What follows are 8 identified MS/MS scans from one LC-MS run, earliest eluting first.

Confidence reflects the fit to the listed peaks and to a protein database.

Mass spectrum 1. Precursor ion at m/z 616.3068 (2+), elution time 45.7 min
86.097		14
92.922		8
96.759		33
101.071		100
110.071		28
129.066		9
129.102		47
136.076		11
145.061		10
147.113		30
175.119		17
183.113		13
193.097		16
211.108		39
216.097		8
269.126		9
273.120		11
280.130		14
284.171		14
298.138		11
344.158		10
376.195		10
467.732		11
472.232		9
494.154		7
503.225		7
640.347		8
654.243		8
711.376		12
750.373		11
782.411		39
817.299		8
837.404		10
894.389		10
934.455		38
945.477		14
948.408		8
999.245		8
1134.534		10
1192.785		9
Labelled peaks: y1 +K at 147.11; y2 +H at 284.17; y6 at 711.38; y7 +A at 782.41; y8 +Y at 945.48; y1-H2O at 129.10; b3-H2O at 269.13; b5-H2O at 503.23; imm L/I at 86.10; imm Q at 101.07; imm H at 110.07; imm Y at 136.08
Sequence: ASQYAAENLHK, probability 99%
Theoretical neutral mass: 1230.5993 Da

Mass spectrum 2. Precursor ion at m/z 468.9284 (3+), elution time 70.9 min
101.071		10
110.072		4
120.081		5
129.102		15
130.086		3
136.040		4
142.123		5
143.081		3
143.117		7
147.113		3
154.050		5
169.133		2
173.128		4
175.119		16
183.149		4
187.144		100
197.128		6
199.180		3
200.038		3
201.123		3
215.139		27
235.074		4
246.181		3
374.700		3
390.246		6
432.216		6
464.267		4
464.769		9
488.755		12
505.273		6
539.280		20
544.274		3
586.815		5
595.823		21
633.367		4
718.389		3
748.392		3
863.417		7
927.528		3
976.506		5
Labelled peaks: y1 +R at 175.12; y3 +SK at 390.25; y4 +D at 505.27; y5 +K at 633.37; y6 +D at 748.39; y6++ at 374.70; y7 +D at 863.42; y7++ at 432.22; y8 +L at 976.51; y8++ at 488.76; y9++ +T at 539.28; y10++ +L at 595.82; b2 +TL at 215.14; y10-H2O++ at 586.82; b2-H2O at 197.13; a2 at 187.14
Sequence: TLLTLDDKDSKR, probability 99%
Theoretical neutral mass: 1403.7620 Da

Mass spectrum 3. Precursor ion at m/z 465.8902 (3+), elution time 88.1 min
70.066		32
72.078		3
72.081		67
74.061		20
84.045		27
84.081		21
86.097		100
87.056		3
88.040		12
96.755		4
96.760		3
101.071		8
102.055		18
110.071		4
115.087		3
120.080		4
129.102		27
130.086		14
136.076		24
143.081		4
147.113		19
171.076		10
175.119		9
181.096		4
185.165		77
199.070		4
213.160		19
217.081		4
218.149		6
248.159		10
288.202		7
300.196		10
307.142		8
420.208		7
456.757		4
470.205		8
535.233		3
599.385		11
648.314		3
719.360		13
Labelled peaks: y1 +K at 147.11; y1++ at 74.06; y2 +C(cam) at 307.14; y3 +Y at 470.21; y9++ at 535.23; b2 +LV at 213.16; y1-H2O at 129.10; y1-NH3 at 130.09; a2 at 185.17; imm V at 72.08; imm E-H2O at 84.05; imm K-NH3 at 84.08; imm L/I at 86.10; imm N at 87.06; imm D at 88.04; imm E at 102.06; imm Y at 136.08
Sequence: LVNADNEAVYC(cam)K, probability 90%
Theoretical neutral mass: 1394.6500 Da

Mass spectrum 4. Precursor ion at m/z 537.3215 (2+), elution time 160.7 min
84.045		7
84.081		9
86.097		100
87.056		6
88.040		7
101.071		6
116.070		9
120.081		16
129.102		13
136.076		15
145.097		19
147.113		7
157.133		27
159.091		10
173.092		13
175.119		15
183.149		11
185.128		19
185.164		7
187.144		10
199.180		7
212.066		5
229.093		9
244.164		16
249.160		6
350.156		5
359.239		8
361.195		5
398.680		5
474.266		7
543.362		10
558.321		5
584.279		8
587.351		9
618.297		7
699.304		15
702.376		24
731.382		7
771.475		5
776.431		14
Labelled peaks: y1 +K at 147.11; y2 +P at 244.16; y7 at 776.43; b2 +AL at 185.13; y1-H2O at 129.10; a2 at 157.13; imm Q-NH3 at 84.05; imm K-NH3 at 84.08; imm L/I at 86.10; imm Q at 101.07; imm Y at 136.08
Sequence: ALIYQAGLPK, probability 90%
Theoretical neutral mass: 1072.6281 Da
Probably co-isolated: SREPNDPIDIDLAR (3+), giving y1 at 175.12; y3 at 359.24; y4 at 474.27; b5 at 584.28; y5 at 587.35; b6 at 699.30; y6 at 702.38

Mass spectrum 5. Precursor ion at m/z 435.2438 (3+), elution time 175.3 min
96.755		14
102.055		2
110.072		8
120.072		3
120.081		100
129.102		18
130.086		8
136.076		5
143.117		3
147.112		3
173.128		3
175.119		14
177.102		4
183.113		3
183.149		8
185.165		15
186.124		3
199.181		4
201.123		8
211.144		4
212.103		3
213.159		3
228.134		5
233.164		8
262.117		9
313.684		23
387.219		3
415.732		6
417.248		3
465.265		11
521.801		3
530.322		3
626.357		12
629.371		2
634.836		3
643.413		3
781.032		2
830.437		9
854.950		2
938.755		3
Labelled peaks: y1 +R at 175.12; y5 at 626.36; y5++ at 313.68; y6++ +F at 387.22; y7 +G at 830.44; y7++ at 415.73; y8++ +V at 465.27; y9++ +L at 521.80; b3 +GGF at 262.12; internal-LV-CO at 185.17; internal-LV at 213.16; internal-GFLV at 417.25; imm E at 102.06; imm F at 120.08
Sequence: GGFLVGFPEKPR, probability 99%
Theoretical neutral mass: 1302.7085 Da

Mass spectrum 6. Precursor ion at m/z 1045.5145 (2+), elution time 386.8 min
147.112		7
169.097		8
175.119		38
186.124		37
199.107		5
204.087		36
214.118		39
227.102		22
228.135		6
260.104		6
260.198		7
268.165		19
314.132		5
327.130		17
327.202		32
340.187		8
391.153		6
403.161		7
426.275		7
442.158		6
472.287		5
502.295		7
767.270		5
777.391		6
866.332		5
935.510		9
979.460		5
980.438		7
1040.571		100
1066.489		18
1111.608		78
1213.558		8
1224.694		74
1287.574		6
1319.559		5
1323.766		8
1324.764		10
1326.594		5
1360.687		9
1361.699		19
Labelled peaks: y1 +R at 175.12; y4 +IVD at 502.30; y9 at 1040.57; y10 +A at 1111.61; y11 +I at 1224.69; y12 +V at 1323.77; b7 at 767.27; b8 +V at 866.33; b4-H2O at 403.16; internal-AP at 169.10; y12 13C at 1324.76
Sequence: FGSEGC(cam)EVIAPALQEIVDR, probability 90%
Theoretical neutral mass: 2089.0150 Da

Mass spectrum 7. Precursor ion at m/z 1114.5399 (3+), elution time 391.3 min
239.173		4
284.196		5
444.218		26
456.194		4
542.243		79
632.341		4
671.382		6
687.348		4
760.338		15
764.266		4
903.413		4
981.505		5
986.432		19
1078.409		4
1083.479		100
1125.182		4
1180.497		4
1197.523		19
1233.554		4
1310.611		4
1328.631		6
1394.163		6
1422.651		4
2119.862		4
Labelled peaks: y4 at 444.22; y7 +GC(cam)V at 760.34; y9 +PE at 986.43; y10 +P at 1083.48; y10++ at 542.24; y11 +N at 1197.52; y12 +I at 1310.61; b3 +GIL at 284.20; b7 at 687.35; y11-NH3 at 1180.50
Sequence: GILSQGMIMC(cam)ASSPEKVEIINPPEGC(cam)VPGDR, probability 90%
Theoretical neutral mass: 3340.5924 Da

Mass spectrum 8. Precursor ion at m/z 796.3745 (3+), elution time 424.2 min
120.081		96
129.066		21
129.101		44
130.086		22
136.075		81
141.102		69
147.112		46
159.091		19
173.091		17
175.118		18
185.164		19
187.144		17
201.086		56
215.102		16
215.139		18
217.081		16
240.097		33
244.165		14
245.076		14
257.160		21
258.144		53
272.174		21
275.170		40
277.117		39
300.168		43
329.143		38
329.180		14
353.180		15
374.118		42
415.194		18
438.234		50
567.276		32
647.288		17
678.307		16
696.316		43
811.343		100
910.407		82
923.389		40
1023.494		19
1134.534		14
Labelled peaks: y1 +K at 147.11; y2 +Q at 275.17; y3 +Y at 438.23; y4 +E at 567.28; y5 +E at 696.32; y6 +D at 811.34; y7 +V at 910.41; y8 +L at 1023.49; b2 +IW at 300.17; b3 +D at 415.19; b5 +TM at 647.29; b7 +FE at 923.39; y1-H2O at 129.10; y1-NH3 at 130.09; y2-H2O at 257.16; y2-NH3 at 258.14; y5-H2O at 678.31; y9-NH3 at 1134.53; a2 at 272.17; internal-AE-CO at 173.09; internal-AE at 201.09; internal-VD at 215.10; internal-DT at 217.08; internal-DE at 245.08; internal-FE at 277.12; internal-AEQ at 329.14; internal-DEE at 374.12; imm F at 120.08; imm Y at 136.08; imm W at 159.09
Sequence: IWDTMFEIAEQLVDEEYQK, probability 99%
Theoretical neutral mass: 2386.1039 Da

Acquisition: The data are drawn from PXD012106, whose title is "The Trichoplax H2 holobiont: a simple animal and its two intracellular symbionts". The biological source of the sample is Trichoplax sp. H2. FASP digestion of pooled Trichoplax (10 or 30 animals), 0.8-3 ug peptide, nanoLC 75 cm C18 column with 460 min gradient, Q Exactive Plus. Experimental condition: material: whole animals. The digesting enzyme was trypsin. Fragmented by HCD.